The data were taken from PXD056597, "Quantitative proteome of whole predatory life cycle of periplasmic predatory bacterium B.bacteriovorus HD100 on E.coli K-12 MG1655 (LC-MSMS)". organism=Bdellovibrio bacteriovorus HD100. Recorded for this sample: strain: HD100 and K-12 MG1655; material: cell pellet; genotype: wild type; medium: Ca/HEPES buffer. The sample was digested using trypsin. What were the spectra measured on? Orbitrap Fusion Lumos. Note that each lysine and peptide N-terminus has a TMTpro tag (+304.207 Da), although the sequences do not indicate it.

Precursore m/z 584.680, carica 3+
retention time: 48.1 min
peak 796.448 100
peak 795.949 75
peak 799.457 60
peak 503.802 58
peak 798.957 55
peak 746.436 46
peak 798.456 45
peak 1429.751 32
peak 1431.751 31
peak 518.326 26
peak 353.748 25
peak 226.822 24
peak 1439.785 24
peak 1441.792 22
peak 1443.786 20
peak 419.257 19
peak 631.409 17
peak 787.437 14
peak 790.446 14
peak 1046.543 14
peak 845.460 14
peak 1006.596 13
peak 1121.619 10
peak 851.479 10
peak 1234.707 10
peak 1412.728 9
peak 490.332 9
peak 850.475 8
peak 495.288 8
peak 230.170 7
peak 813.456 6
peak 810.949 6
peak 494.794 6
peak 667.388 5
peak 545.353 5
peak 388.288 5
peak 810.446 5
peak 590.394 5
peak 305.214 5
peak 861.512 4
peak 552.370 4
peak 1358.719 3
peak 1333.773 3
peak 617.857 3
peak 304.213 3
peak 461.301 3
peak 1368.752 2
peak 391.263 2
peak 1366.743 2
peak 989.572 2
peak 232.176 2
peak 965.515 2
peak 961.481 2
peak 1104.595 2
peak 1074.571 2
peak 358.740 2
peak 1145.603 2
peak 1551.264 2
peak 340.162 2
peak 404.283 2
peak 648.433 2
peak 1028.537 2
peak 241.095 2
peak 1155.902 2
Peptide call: NVLDQGDVKR (prob. 0.99)
Modifications: only the fixed ones | Chemical formula: C63[13C]14H132N18[15N]4O23 | Monoisotopic mass: 1751.0187 Da | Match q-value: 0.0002 | Taxon: Bdellovibrio bacteriovorus
Fragment matches:
peak 796.448 100 [none]
peak 795.949 75 [none]
peak 799.457 60 [none]
peak 503.802 58 [y6++]
peak 798.957 55 [none]
peak 746.436 46 [b4+]
peak 798.456 45 [none]
peak 1429.751 32 [none]
peak 1431.751 31 [none]
peak 518.326 26 [b2+]
peak 353.748 25 [y3++]
peak 226.822 24 [none]
peak 1439.785 24 [none]
peak 1441.792 22 [none]
peak 1443.786 20 [none]
peak 419.257 19 [b1+]
peak 631.409 17 [b3+]
peak 787.437 14 [none]
peak 790.446 14 [none]
peak 1046.543 14 [b7+]
peak 845.460 14 [none]
peak 1006.596 13 [y6+]
peak 1121.619 10 [y7+]
peak 851.479 10 [none]
peak 1234.707 10 [y8+]
peak 1412.728 9 [none]
peak 490.332 9 [a2+]
peak 850.475 8 [none]
peak 495.288 8 [y6-NH3++]
peak 230.170 7 [none]
peak 813.456 6 [none]
peak 810.949 6 [none]
peak 494.794 6 [y6-H2O++]
peak 667.388 5 [y9++]
peak 545.353 5 [none]
peak 388.288 5 [none]
peak 810.446 5 [none]
peak 590.394 5 [y2-NH3+]
peak 305.214 5 [intact tag]
peak 861.512 4 [y5-NH3+]
peak 552.370 4 [none]
peak 1358.719 3 [none]
peak 1333.773 3 [y9+]
peak 617.857 3 [y8++]
peak 304.213 3 [y2++]
peak 461.301 3 [none]
peak 1368.752 2 [none]
peak 391.263 2 [a1+]
peak 1366.743 2 [none]
peak 989.572 2 [y6-NH3+]
peak 232.176 2 [none]
peak 965.515 2 [none]
peak 961.481 2 [none]
peak 1104.595 2 [y7-NH3+]
peak 1074.571 2 [none]
peak 358.740 2 [none]
peak 1145.603 2 [b8+]
peak 1551.264 2 [none]
peak 340.162 2 [none]
peak 404.283 2 [none]
peak 648.433 2 [none]
peak 1028.537 2 [b7-H2O+]
peak 241.095 2 [none]
peak 1155.902 2 [none]